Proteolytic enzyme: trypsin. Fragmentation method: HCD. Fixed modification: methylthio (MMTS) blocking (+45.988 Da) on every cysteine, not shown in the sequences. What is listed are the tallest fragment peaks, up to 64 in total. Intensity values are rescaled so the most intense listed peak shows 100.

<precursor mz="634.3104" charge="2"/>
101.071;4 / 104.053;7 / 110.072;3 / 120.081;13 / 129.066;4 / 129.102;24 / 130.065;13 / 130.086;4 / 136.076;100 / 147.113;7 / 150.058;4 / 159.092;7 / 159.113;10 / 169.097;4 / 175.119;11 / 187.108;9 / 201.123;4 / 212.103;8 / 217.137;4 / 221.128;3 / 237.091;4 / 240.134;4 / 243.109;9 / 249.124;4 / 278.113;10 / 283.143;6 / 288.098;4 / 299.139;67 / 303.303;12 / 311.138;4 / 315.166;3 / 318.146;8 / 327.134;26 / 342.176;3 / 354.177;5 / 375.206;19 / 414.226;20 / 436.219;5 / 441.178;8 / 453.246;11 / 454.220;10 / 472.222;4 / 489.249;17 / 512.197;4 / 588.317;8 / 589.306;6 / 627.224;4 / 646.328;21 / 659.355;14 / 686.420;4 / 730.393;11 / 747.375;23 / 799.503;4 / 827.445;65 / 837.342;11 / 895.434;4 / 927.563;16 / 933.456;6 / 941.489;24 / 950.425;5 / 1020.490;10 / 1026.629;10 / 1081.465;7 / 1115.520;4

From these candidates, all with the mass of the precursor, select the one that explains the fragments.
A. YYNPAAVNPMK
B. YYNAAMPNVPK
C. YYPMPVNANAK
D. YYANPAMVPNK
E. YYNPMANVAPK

Answer A: YYNPAAVNPMK.

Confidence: secure
Marked peaks:
Imm-M 104.053
y1-18 129.102
y1-17 130.086
Imm-Y 136.076
y1 147.113
internal PA 169.097
internal NP 212.103
internal PAA 240.134
internal YN 278.113
a2 299.139
b2 327.134
internal NPAA 354.177
y3 375.206
y8^2+ 414.226
b3 441.178
internal PAAVN 453.246
y4-17 472.222
y4 489.249
y5 588.317
y6 659.355
y7 730.393
y8 827.445
y9 941.489